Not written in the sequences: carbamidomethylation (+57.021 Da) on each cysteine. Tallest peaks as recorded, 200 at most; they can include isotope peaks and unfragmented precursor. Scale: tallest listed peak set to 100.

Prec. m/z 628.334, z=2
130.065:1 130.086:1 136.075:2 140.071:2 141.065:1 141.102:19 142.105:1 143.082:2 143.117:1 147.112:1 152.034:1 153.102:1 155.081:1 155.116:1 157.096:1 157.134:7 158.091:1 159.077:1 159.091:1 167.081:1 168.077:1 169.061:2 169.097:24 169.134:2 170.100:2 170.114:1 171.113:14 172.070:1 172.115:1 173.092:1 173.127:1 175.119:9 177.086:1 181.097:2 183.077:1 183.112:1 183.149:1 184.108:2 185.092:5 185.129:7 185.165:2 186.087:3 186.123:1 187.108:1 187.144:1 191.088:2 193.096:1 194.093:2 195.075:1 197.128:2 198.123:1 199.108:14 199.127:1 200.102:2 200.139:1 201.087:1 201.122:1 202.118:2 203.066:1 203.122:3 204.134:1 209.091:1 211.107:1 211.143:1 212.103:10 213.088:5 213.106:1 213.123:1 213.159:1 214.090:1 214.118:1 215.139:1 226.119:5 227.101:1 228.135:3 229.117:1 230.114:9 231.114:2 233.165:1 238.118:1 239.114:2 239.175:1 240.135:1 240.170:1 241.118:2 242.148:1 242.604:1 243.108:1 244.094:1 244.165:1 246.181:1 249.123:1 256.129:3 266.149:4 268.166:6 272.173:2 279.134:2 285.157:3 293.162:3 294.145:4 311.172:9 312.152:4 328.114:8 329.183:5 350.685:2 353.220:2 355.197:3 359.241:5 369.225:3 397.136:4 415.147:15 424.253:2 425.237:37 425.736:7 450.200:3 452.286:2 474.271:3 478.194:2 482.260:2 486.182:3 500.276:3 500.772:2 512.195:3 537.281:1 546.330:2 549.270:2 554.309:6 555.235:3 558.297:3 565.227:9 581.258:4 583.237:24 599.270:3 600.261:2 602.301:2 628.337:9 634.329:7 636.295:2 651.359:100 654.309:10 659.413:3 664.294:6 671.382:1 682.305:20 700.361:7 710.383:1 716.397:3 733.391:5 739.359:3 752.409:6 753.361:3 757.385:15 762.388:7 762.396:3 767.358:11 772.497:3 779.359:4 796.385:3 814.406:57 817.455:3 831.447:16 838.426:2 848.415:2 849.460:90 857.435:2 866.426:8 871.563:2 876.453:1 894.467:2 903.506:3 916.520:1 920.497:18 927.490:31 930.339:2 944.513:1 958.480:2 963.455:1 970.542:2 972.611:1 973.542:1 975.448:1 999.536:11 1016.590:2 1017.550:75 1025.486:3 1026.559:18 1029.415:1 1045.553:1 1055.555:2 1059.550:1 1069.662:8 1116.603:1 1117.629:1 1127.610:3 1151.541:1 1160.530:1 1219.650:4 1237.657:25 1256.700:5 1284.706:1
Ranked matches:
#1 QTVLGGPEDALR (prob. 99%)
PTMs: none
Formula: C53H90N16O19
Intensity explained: 23%
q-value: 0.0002
Source protein: Phthiocerol synthesis polyketide synthase type I PpsE (ppsE2, A0ABY3YTL1)
Residues the ladder does not order: P7-E8, A10-L11
Peak assignments:
* 814.41 = y8
* 425.24 = b4-NH3
* 927.49 = y9
* 1026.56 = y10
* 757.39 = y7
* 212.10 = b2-H2O
* 230.11 = b2
* 175.12 = y1
* 311.17 = b3-H2O
* 628.34 = precursor^2
* 700.36 = y6
* 359.24 = y3
* 213.09 = b2-NH3
* 329.18 = b3
* 312.15 = b3-NH3
* 474.27 = y4
* 228.14 = int. LGG
* 1127.61 = y11
* 202.12 = a2
* 350.69 = y6^2
* 424.25 = b4-H2O
* 482.26 = b5-NH3
* 231.11 = b2 M+1
* 158.09 = y1-NH3
* 213.11 = b2-H2O M+1

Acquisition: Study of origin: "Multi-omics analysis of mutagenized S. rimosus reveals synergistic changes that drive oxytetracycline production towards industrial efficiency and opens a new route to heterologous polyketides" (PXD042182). Biological source: Streptomyces rimosus subsp. rimosus. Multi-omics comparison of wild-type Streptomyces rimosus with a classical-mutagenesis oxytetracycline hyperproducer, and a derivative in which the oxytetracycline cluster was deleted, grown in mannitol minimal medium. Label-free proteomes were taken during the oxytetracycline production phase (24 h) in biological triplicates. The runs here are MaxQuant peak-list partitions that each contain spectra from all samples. Recorded for this sample: material: cells. Protease for the digest: trypsin. The data come from Q Exactive HF. Where isotope peaks gave a fragment's charge, it was converted to its singly charged m/z.